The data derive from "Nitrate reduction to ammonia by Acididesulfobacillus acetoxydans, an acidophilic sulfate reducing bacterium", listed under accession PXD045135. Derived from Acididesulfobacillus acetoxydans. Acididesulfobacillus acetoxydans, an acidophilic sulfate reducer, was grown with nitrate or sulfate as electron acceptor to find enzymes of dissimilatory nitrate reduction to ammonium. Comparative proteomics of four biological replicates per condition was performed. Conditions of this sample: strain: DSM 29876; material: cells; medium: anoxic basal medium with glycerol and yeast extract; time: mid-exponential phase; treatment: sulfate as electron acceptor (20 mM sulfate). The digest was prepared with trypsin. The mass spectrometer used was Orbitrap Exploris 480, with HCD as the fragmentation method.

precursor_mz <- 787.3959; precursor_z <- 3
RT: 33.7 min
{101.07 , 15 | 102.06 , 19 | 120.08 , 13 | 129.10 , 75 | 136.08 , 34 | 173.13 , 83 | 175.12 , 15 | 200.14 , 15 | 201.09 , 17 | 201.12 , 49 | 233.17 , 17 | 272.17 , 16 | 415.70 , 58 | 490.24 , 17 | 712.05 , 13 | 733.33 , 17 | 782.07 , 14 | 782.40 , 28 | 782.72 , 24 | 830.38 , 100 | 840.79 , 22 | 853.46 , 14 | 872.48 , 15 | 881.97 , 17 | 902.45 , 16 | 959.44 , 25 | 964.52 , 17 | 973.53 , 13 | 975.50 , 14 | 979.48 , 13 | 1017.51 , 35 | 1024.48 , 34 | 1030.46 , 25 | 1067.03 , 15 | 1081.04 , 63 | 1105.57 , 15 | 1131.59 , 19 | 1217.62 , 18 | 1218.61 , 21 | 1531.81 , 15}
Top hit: TVLDEFRELNLAEPNESNNR (0.90)
Mods: none
Theoretical neutral mass: 2359.1404 Da
Precursor mass error: +10.8 ppm
Intensity explained: 44%
Bond coverage: 9 of 19
From protein: MCRA family (DEACI_2923, A0A8S0W4C8)
Protein positions: 101-120
Order not shown by the fragments: T1-V2, L3-N10, N15-E16
Identified fragments: 830.38 -> y7 | 173.13 -> a2 | 415.70 -> y7(2+) | 201.12 -> b2 | 1030.46 -> y9 | 959.44 -> y8 | 1218.61 -> b10 iso1 | 102.06 -> E immonium | 1217.62 -> b10 | 490.24 -> y4 | 733.33 -> y6 | 175.12 -> y1 | 120.08 -> F immonium | 979.48 -> b17(2+)